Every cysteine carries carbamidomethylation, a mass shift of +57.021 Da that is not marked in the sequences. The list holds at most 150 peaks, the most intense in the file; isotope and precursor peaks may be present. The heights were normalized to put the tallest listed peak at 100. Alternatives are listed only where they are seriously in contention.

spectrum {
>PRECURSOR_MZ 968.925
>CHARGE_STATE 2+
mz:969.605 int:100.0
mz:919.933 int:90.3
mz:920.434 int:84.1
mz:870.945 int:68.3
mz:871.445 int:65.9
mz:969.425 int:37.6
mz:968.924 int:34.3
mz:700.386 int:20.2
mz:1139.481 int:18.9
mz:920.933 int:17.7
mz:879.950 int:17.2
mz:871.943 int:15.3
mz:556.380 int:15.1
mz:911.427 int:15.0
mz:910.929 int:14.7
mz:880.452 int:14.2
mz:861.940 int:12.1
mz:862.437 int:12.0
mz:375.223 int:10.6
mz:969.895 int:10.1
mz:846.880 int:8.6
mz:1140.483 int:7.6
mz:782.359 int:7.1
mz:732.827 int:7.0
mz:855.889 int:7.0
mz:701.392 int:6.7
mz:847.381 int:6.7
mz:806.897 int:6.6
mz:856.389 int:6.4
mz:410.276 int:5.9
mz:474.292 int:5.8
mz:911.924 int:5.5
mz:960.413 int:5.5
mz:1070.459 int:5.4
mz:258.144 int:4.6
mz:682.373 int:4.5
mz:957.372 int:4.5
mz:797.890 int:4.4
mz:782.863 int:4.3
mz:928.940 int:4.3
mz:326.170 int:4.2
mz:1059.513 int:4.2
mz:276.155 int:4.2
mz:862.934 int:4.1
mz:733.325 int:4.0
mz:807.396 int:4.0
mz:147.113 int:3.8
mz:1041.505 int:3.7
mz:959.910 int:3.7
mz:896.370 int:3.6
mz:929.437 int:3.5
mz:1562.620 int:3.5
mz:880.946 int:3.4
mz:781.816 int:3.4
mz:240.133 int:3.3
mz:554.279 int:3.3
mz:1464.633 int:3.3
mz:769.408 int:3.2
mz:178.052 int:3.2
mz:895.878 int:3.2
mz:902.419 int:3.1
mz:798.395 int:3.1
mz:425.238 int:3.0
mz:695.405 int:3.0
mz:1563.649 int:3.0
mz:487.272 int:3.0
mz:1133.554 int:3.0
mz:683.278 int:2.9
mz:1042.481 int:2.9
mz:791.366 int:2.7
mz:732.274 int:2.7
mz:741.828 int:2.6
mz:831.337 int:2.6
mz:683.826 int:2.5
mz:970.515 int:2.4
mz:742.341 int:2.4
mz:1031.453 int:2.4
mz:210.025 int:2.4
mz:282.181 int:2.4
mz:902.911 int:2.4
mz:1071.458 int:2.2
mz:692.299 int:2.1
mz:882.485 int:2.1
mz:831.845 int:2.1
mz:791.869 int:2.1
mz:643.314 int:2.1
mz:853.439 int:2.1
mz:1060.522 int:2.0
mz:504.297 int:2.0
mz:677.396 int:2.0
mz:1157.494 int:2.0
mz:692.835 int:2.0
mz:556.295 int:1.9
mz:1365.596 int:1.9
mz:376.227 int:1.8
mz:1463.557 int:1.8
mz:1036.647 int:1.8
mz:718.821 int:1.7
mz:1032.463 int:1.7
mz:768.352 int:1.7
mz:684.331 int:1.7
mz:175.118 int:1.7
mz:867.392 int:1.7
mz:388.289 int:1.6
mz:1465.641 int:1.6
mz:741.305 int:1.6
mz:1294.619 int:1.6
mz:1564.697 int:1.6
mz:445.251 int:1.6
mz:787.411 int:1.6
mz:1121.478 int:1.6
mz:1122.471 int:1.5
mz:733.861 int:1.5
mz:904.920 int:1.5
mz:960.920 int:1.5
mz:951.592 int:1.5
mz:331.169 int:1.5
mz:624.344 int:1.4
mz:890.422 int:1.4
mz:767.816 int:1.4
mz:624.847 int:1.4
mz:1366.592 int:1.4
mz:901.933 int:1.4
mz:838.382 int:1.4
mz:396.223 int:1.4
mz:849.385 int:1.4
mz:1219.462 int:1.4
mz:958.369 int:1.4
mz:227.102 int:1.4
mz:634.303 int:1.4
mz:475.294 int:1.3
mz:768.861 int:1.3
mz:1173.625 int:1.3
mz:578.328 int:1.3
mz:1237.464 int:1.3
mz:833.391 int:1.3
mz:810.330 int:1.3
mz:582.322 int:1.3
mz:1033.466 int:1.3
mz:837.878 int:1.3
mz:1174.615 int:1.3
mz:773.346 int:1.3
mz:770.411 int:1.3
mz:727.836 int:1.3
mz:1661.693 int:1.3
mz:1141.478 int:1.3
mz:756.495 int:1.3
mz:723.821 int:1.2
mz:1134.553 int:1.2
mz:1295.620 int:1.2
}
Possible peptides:
1. SSRRS(ph)SSELS(ph)PEVVEK	60%
2. SSRRSS(ph)SELS(ph)PEVVEK	25%
3. SSRRSSS(ph)ELS(ph)PEVVEK	5%
The peaks do not settle the modification site.
Protein's organism: Mus musculus | Measured neutral mass: 1935.835 Da
Fragment ions, taking the likeliest candidate:
  147.11 y1
  227.10 internal PE
  258.14 y2-H2O
  276.16 y2
  326.17 internal PEV
  331.17 b3
  375.22 y3
  376.23 y3 isotope
  425.24 internal PEVV
  474.29 y4
  475.29 y4 isotope
  487.27 b4
  554.28 internal PEVVE
  556.30 b5-H3PO4
  682.37 y6-H2O
  700.39 y6
  701.39 y6 isotope
  732.27 b12++
  732.83 b13-H3PO4++
  733.33 b13-H3PO4++ isotope
  741.31 b6
  769.41 y7-H3PO4
  770.41 y7-H3PO4 isotope
  781.82 b13++
  782.36 b14-H3PO4++
  782.86 b14-H3PO4++ isotope
  810.33 b7-H2O
  846.88 b15-H3PO4++
  847.38 b15-H3PO4++ isotope
  867.39 y7
  882.49 y8-H3PO4
  895.88 b15++
  896.37 b15++ isotope
  919.93 prec-H3PO4++
  920.43 prec-H3PO4++ isotope
  920.93 prec-H3PO4++ 2nd isotope
  957.37 b8
  958.37 b8 isotope
  959.91 prec-H2O++
  960.41 prec-NH3++
  960.92 prec-NH3++ isotope
  968.92 prec++
  969.43 prec++ isotope
  1070.46 b9
  1071.46 b9 isotope
  1139.48 b10-H3PO4
  1140.48 b10-H3PO4 isotope
  1141.48 b10-H3PO4 2nd isotope
  1219.46 b10-H2O
  1237.46 b10
  1463.56 b12
  1464.63 b13-H3PO4
  1465.64 b13-H3PO4 isotope
  1562.62 b13
  1563.65 b13 isotope
  1661.69 b14

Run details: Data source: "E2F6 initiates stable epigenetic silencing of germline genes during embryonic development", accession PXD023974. The sample comes from Mus musculus. Sample details: strain: E14TG2a embryonic stem cells; material: nuclear extract; genotype: 3xHA-E2F6 expressing; treatment: anti-HA immunoprecipitation. These spectra were measured on Q Exactive Plus.